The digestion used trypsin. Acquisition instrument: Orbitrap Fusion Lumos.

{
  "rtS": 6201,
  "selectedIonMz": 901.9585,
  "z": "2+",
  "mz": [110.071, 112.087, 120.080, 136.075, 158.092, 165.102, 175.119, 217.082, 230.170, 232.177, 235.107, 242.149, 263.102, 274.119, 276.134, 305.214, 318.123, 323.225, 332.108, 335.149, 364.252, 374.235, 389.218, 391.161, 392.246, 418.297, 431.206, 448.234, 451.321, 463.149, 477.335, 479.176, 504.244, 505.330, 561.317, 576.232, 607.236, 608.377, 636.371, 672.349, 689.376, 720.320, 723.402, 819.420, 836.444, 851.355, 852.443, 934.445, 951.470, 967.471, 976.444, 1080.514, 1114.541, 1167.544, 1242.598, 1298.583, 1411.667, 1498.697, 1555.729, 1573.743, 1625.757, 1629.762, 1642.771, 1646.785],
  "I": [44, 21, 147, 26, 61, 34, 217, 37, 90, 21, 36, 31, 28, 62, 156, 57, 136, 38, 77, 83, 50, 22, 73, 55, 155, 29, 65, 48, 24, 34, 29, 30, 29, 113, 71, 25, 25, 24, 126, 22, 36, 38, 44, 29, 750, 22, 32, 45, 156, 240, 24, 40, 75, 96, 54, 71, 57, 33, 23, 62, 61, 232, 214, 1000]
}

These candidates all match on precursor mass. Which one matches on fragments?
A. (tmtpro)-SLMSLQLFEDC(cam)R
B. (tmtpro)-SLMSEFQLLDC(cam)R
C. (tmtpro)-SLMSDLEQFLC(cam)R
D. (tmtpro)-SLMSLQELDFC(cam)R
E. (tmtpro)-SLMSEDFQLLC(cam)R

E, which is (tmtpro)-SLMSEDFQLLC(cam)R.

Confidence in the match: 0.99
Peak annotations: {"y6": 836.444, "b6": 967.471, "y1": 175.119, "y7": 951.470, "FQ internal": 276.134, "b1": 392.246, "imm. F": 120.080, "y2-NH3": 318.123, "b3": 636.371, "b2": 505.330, "y9": 1167.544, "y2": 335.149, "SED internal": 332.108, "b7": 1114.541, "FQL internal": 389.218, "y4": 561.317, "y10": 1298.583, "y3-NH3": 431.206, "y1-NH3": 158.092, "y11": 1411.667, "whole tag": 305.214, "DFQ internal": 391.161, "b8": 1242.598, "a1": 364.252, "y3": 448.234, "y7-NH3": 934.445, "b4": 723.402, "y8": 1080.514, "SE internal": 217.082, "DF-CO internal": 235.107, "y5": 689.376, "MSED internal": 463.149, "b5": 852.443, "QL internal": 242.149, "SEDF internal": 479.176, "y6-NH3": 819.420, "DFQL internal": 504.244, "a2": 477.335, "DF internal": 263.102, "a3": 608.377, "y5-NH3": 672.349, "imm. R-NH3": 112.087}